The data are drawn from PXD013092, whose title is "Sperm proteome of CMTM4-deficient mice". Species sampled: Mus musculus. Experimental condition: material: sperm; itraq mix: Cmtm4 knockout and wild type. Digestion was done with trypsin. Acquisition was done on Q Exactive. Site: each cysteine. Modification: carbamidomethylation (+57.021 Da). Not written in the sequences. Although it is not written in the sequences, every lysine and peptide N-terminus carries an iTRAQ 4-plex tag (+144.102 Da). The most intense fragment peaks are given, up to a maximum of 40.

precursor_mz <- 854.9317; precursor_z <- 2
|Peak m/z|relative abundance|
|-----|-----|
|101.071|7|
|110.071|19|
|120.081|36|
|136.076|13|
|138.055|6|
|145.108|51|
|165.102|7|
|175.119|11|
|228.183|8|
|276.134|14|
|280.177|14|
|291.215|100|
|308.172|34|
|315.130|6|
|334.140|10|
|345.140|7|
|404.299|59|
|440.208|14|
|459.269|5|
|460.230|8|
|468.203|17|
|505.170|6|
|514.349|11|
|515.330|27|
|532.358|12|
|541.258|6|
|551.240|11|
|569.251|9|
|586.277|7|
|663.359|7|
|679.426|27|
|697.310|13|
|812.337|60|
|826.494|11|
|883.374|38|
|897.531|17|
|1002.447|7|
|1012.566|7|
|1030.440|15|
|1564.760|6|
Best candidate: YCTQDAFFQIK
Probability: 99%
PTMs: only the fixed ones
Calculated monoisotopic mass: 1707.8534 Da
Matched intensity: 89%
Bonds covered: 10 of 10
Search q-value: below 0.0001
Protein's organism: Mus musculus
Measured neutral mass: 1707.849 Da
Order not shown by the fragments: none
Fragment assignments:
291.215 → y1
404.299 → y2
532.358 → y3
679.426 → y4
826.494 → y5
897.531 → y6
1012.566 → y7
308.172 → b1
468.203 → b2
569.251 → b3
697.310 → b4
812.337 → b5
883.374 → b6
1030.440 → b7
514.349 → y3-H2O
515.330 → y3-NH3
551.240 → b3-H2O
280.177 → a1
440.208 → a2
541.258 → a3
1002.447 → a7
276.134 → internal FQ
315.130 → internal QDA
334.140 → internal DAF
345.140 → internal TQD
505.170 → internal CTQD
101.071 → Q immonium
120.081 → F immonium
136.076 → Y immonium
145.108 → intact tag